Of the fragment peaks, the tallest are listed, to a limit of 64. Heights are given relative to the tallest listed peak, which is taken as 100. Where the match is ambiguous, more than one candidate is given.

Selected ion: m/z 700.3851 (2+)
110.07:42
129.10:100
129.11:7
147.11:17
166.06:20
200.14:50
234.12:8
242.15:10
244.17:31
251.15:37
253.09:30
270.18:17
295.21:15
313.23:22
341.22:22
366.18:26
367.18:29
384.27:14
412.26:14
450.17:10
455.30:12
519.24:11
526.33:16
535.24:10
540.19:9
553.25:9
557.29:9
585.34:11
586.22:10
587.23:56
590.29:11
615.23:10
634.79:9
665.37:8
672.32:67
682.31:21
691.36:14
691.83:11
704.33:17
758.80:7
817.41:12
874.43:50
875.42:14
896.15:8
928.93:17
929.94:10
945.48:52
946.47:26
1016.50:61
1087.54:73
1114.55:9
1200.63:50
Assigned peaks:
147.11,y1
519.24,y5
590.29,y6
704.33,y7
817.41,y8
874.43,y9
945.48,y10
1016.50,y11
1087.54,y12
1200.63,y13
200.14,b2
313.23,b3
384.27,b4
455.30,b5
526.33,b6
129.10,y1-H2O
295.21,b3-H2O
691.36,parent-H2O++
242.15,internal-AGL
Candidate: AKLAAAGLNAGN[+0.9840]AEK (prob. 75%)

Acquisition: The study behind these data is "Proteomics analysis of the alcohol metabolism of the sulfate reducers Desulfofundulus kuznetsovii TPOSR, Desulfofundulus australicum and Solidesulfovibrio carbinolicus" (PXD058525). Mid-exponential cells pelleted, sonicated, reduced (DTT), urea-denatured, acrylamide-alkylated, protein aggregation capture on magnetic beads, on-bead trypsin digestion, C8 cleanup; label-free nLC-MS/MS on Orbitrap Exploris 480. The enzyme used for digestion was trypsin. Mass spectrometer Orbitrap Exploris 480, fragmentation HCD.